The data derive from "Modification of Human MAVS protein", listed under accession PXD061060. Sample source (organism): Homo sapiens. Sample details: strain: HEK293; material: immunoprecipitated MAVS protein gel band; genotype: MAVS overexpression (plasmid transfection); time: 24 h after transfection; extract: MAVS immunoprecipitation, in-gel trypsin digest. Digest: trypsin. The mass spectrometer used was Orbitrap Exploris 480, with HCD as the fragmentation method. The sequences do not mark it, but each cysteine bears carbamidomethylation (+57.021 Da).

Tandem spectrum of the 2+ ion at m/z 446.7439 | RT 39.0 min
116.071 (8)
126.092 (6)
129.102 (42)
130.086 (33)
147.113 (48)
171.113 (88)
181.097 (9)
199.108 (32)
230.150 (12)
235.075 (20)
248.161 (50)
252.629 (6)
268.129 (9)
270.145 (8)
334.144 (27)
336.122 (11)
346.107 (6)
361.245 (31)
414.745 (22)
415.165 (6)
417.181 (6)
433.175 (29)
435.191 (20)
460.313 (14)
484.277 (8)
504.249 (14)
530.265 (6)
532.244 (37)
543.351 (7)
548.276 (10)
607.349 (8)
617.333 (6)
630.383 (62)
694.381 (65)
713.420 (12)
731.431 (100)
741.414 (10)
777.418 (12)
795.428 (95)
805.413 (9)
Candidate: PTSM(ox)VLTK
Assignment confidence: 99%
PTMs: oxidation on M4; Theoretical neutral mass: 891.4736 Da; Share of listed intensity explained: 90%; Backbone bonds with an ion: 7 of 7; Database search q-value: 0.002; Protein match: Mitochondrial antiviral-signaling protein (MAVS, Q7Z434); Observed mass: 891.473 Da; Peptide ends: one end was not made by the enzyme; Residues the ladder does not order: none
Fragment annotation: y1 147.11; y2 248.16; y3 361.25; y4 460.31; y5 607.35; y6 694.38; y7 795.43; b2 199.11; b4 433.18; b5 532.24; y1-H2O 129.10; y1-NH3 130.09; y2-H2O 230.15; y5-CH4SO 543.35; y6-CH4SO 630.38; y7-CH4SO 731.43; y7-H2O 777.42; b2-H2O 181.10; b3-H2O 268.13; b4-H2O 415.17; a2 171.11; a5 504.25; prec-CH4SO++ 414.75; internal SM(ox) 235.08; internal SM(ox)V 334.14; internal TSM(ox) 336.12; internal TSM(ox)V 435.19